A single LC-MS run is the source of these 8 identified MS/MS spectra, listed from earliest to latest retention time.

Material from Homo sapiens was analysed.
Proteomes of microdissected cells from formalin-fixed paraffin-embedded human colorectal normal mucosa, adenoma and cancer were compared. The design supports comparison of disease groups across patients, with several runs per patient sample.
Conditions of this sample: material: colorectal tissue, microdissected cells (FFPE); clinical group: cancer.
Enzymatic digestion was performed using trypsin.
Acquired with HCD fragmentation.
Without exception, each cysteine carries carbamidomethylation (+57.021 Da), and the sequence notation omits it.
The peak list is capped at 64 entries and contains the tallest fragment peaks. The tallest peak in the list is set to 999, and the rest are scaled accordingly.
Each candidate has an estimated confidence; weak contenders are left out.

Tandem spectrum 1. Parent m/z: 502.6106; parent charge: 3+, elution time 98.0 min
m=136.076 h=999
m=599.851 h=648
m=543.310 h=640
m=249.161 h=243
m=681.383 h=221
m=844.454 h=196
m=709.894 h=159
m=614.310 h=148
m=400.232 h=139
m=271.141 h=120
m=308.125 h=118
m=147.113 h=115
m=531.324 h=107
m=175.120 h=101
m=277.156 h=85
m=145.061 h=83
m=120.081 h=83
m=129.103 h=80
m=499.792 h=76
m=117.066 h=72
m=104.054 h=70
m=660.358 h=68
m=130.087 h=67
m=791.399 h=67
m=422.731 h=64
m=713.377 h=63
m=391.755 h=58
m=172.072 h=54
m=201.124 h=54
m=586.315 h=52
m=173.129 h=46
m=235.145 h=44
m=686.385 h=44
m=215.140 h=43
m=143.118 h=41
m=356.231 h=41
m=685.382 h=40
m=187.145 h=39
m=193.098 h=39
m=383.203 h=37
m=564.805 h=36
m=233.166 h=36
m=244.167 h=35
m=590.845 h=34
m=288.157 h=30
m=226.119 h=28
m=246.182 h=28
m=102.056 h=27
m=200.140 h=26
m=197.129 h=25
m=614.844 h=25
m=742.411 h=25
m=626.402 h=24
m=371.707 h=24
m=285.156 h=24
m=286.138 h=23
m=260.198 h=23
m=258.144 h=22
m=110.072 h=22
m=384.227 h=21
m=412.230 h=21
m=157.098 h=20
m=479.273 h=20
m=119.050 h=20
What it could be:
#1 SGYLSSERLIPQR (0.99)
Modified residues: none; Precursor mass error: +6.8 ppm; Order not fixed by the main ion series: S6-E7, P11-Q12
Peak identities: y1 = 175.120, y3 = 400.232, y5 = 626.402, y6(2+) = 391.755, y8(2+) = 499.792, y9(2+) = 543.310, y10(2+) = 599.851, y11(2+) = 681.383, y12(2+) = 709.894, b2 = 145.061, b3 = 308.125, y3-17 = 383.203, y10-18(2+) = 590.845, a2 = 117.066, LS-28 internal = 173.129, LS internal = 201.124, PQ internal = 226.119, YL-28 internal = 249.161, YL internal = 277.156, LSS internal = 288.157, imm(E) = 102.056, imm(Y) = 136.076

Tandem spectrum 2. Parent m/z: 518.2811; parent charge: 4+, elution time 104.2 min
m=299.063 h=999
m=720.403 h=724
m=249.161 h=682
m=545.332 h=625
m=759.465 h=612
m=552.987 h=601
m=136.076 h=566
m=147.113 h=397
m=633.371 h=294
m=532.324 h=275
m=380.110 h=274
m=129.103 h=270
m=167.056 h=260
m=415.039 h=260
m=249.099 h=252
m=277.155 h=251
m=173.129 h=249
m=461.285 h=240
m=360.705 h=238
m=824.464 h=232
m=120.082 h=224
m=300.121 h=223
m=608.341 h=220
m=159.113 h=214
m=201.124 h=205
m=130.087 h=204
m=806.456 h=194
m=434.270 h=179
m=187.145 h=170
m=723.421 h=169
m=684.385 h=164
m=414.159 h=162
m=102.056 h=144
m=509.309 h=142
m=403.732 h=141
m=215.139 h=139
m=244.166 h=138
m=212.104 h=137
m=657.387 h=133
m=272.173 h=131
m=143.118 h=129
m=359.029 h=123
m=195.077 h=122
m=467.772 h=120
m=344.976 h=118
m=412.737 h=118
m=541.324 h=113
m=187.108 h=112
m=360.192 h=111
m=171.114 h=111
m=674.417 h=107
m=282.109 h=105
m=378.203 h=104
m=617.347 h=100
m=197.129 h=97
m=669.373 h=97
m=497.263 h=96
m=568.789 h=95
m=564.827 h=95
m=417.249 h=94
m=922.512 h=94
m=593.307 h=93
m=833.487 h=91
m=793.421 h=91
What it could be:
#1 NPSDPRVAGLETISTATGRK (0.99)
Modified residues: none; Precursor mass error: +4.2 ppm; Order not fixed by the main ion series: N1-P2, S3-D4, P5-A8, G9-E11, T17-R19
Peak identities: y1 = 147.113, y4 = 461.285, y5 = 532.324, y6 = 633.371, y7 = 720.403, y7(2+) = 360.705, y8 = 833.487, y8(2+) = 417.249, y9(2+) = 467.772, y12(2+) = 617.347, y16(3+) = 552.987, b2 = 212.104, b4 = 414.159, b11(2+) = 568.789, y1-18 = 129.103, y1-17 = 130.087, y12-18(2+) = 608.341, b2-17 = 195.077, b3-17 = 282.109, PSD internal = 300.121, imm(E) = 102.056

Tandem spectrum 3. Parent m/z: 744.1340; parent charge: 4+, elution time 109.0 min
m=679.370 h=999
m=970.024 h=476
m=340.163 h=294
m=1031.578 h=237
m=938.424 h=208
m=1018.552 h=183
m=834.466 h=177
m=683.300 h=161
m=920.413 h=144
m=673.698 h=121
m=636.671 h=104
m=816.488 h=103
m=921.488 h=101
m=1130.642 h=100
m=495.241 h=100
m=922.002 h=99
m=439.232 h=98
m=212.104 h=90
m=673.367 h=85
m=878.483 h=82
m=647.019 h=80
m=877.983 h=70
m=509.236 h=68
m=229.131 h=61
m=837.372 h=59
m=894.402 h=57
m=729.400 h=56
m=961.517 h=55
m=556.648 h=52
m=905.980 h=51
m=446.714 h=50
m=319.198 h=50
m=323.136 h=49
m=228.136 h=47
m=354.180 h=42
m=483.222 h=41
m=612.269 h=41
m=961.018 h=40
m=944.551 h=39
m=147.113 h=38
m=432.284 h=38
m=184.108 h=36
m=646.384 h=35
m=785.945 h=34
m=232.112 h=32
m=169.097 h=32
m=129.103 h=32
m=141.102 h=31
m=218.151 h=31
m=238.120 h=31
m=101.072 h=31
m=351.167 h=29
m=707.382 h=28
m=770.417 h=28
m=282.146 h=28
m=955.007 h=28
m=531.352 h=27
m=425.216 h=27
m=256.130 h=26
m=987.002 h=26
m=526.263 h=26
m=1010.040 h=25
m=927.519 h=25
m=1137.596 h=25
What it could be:
#1 APAGQEEPGTPPSSPLSAEQLDRIQRNK (0.90)
Modified residues: none; Precursor mass error: +3.9 ppm; Order not fixed by the main ion series: A1-P2, A3-Q5, P8-G9, P12-S13, S17-N27
Peak identities: y1 = 147.113, y12(2+) = 729.400, y13(2+) = 785.945, y14(2+) = 834.466, y14(3+) = 556.648, y15(2+) = 877.983, y17(2+) = 970.024, y17(3+) = 647.019, y18(2+) = 1018.552, y18(3+) = 679.370, b2 = 169.097, b5 = 425.216, b7 = 683.300, b9 = 837.372, b10 = 938.424, y1-18 = 129.103, y17-18(2+) = 961.018, y17-17(2+) = 961.517, y18-17(2+) = 1010.040, y21-17(2+) = 1137.596, b10-18 = 920.413, a2 = 141.102, PGT-18 internal = 238.120, PGT internal = 256.130, PPS internal = 282.146, PAGQ internal = 354.180, PAGQE internal = 483.222, PAGQEE internal = 612.269, imm(Q) = 101.072, y15(2+) 13C = 878.483

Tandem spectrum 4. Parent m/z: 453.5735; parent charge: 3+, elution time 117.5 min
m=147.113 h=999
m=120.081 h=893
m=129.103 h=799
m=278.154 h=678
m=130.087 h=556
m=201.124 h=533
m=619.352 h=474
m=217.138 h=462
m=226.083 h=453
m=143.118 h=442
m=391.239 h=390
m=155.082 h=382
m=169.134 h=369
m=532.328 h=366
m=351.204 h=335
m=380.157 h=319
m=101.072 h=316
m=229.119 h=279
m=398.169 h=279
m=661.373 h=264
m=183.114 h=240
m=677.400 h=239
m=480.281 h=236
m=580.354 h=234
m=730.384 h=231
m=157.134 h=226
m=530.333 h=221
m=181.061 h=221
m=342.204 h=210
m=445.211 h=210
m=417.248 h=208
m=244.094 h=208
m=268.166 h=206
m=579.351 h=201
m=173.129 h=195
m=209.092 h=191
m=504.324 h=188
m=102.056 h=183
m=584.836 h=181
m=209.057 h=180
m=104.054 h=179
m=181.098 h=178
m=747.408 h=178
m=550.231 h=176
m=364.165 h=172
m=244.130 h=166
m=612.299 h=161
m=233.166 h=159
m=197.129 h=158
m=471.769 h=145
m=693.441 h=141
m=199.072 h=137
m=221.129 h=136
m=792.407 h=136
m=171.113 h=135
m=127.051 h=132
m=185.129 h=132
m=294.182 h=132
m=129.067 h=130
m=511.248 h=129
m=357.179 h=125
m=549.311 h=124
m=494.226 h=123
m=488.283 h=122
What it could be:
#1 ENPGLTQDIIMK (0.99)
Modified residues: none; Precursor mass error: +5.5 ppm; Order not fixed by the main ion series: E1-N2, P3-G4
Peak identities: y1 = 147.113, y2 = 278.154, y3 = 391.239, y4 = 504.324, y5 = 619.352, y6 = 747.408, b2 = 244.094, b4 = 398.169, b5 = 511.248, b6 = 612.299, y1-18 = 129.103, y1-17 = 130.087, y6-17 = 730.384, y10-18(2+) = 549.311, b2-18 = 226.083, b4-18 = 380.157, b5-17 = 494.226, a1 = 102.056, PGL internal = 268.166, DII internal = 342.204, QDI internal = 357.179, imm(Q) = 101.072, imm(M) = 104.054

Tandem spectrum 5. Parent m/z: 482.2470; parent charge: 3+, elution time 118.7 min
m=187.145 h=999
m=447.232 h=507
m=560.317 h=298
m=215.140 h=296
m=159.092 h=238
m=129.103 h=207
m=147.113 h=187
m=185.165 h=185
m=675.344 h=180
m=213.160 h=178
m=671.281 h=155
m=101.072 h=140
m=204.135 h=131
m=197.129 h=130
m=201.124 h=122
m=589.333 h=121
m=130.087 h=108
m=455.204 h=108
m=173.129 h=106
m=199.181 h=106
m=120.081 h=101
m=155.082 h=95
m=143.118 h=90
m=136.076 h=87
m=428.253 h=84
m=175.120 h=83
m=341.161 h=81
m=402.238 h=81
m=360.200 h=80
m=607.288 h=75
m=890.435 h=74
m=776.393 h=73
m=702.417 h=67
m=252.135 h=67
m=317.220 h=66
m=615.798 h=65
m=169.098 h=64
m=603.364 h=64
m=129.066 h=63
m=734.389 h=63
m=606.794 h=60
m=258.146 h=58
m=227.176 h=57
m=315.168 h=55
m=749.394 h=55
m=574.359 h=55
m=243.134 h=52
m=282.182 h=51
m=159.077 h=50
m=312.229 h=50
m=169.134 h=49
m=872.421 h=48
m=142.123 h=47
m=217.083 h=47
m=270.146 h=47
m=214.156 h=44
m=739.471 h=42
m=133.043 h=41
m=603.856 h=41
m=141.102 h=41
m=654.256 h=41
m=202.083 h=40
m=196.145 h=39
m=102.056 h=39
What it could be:
#1 TLPGWNTDISNAR (0.99)
Modified residues: none; Precursor mass error: +5.9 ppm; Order not fixed by the main ion series: T1-L2, P3-W5, N11-A12
Peak identities: y1 = 175.120, y3 = 360.200, y4 = 447.232, y5 = 560.317, y6 = 675.344, y7 = 776.393, y8 = 890.435, y11(2+) = 615.798, b2 = 215.140, y8-18 = 872.421, y11-18(2+) = 606.794, y11-17(2+) = 607.288, b2-18 = 197.129, a2 = 187.145, PG internal = 155.082, IS-28 internal = 173.129, IS internal = 201.124, SN internal = 202.083, TD internal = 217.083, ISN internal = 315.168, PGW internal = 341.161, PGWN internal = 455.204, PGWNTD internal = 671.281, imm(W) = 159.092
Likely also present: LVVPATQCGSLIGK [z=3] - y1 = 147.113, y2 = 204.135, b2 = 213.160, b3 = 312.229, y3 = 317.220, y6 = 574.359, y7 = 734.389

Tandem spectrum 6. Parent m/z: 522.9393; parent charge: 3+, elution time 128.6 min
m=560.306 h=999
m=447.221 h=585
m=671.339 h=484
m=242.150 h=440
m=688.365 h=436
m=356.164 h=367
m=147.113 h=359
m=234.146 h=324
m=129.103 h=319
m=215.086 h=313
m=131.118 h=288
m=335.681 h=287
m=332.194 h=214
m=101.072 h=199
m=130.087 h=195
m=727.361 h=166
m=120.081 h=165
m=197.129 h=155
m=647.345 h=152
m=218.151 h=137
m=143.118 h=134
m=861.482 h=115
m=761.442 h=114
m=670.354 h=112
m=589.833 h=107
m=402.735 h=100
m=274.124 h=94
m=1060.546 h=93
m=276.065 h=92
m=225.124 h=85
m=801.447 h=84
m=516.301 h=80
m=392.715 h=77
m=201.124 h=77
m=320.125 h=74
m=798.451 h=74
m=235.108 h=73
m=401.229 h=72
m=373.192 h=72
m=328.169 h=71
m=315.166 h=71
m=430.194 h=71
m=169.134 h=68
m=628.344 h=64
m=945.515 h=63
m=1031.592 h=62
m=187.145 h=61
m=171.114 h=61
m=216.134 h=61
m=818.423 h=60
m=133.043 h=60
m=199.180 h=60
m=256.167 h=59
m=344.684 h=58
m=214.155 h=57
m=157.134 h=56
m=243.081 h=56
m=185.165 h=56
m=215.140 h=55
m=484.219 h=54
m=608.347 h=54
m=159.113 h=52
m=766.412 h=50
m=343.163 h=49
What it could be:
#1 LCDFGISGRLVDSK (0.99)
Modified residues: only the fixed ones; Precursor mass error: +5.7 ppm; Order not fixed by the main ion series: G5-I6, S7-D12
Peak identities: y1 = 147.113, y2 = 234.146, y8 = 861.482, y10 = 1031.592, y10(2+) = 516.301, y11(2+) = 589.833, y12(2+) = 647.345, y13(2+) = 727.361, b2 = 274.124, y1-18 = 129.103, y1-17 = 130.087, y2-18 = 216.134, imm(F) = 120.081, imm(C(cam)) = 133.043

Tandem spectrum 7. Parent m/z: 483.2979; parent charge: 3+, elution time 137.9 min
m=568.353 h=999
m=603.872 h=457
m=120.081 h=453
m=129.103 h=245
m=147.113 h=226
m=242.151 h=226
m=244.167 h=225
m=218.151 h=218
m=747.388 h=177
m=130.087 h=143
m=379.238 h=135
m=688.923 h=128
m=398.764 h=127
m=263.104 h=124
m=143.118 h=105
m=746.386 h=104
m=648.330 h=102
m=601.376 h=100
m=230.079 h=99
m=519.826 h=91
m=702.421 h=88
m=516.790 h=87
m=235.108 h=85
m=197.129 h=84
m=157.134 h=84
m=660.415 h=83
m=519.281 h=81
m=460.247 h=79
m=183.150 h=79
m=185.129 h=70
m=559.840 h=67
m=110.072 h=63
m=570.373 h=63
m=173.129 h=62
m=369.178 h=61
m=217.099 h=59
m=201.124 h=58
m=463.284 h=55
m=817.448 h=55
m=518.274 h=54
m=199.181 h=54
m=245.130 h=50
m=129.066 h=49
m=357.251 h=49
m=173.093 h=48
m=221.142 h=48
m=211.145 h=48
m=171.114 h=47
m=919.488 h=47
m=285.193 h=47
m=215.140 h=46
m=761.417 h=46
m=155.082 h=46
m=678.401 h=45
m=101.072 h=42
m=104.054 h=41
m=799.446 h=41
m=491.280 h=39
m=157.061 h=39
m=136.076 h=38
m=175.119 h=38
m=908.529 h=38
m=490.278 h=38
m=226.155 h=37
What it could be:
#1 AGLAPLEVRVLGPR (0.99)
Modified residues: none; Precursor mass error: +3.3 ppm; Order not fixed by the main ion series: V8-P13
Peak identities: y1 = 175.119, y7(2+) = 398.764, y8(2+) = 463.284, y9(2+) = 519.826, y10(2+) = 568.353, y11(2+) = 603.872, y12(2+) = 660.415, y13(2+) = 688.923, b2 = 129.066, b3 = 242.151, y8-17 = 908.529, y10-17(2+) = 559.840, a2 = 101.072

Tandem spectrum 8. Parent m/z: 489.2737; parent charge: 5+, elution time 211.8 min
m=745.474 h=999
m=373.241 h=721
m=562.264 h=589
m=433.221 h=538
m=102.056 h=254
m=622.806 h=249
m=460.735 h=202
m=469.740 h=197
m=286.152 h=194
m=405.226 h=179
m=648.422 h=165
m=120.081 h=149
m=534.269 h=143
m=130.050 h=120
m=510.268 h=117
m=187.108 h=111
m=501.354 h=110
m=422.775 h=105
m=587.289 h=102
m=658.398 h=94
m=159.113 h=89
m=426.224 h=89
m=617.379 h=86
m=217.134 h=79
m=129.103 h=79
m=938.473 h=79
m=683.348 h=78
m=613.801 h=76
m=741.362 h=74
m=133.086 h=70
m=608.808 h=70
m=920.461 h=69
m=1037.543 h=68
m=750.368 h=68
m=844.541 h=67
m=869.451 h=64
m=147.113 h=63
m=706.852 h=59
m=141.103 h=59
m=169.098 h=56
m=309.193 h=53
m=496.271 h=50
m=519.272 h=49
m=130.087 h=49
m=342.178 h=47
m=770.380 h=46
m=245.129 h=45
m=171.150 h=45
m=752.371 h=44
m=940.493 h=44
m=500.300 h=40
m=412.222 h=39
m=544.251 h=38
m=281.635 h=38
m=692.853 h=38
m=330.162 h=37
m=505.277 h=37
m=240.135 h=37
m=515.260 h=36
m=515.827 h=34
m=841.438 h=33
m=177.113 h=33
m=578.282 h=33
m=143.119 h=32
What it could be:
#1 REFEPASAREAPASVVPFVRVK (0.99)
Modified residues: none; Precursor mass error: +5.8 ppm; Order not fixed by the main ion series: R1-E2, A6-E10, P12-A13, V19-V21
Peak identities: y1 = 147.113, y4 = 501.354, y5 = 648.422, y6 = 745.474, y6(2+) = 373.241, y7 = 844.541, y7(2+) = 422.775, y9(2+) = 515.827, b2 = 286.152, b3 = 433.221, b4 = 562.264, b4(2+) = 281.635, b5(2+) = 330.162, b10(2+) = 587.289, b11(2+) = 622.806, b13(2+) = 706.852, b14(2+) = 750.368, y1-18 = 129.103, y1-17 = 130.087, b4-18 = 544.251, b10-18(2+) = 578.282, b11-18(2+) = 613.801, b14-18(2+) = 741.362, a3 = 405.226, a4 = 534.269, PA-28 internal = 141.103, SV-28 internal = 159.113, PA internal = 169.098, SV internal = 187.108, PF-28 internal = 217.134, APA internal = 240.135, PF internal = 245.129, PFVR internal = 500.300, imm(E) = 102.056, imm(F) = 120.081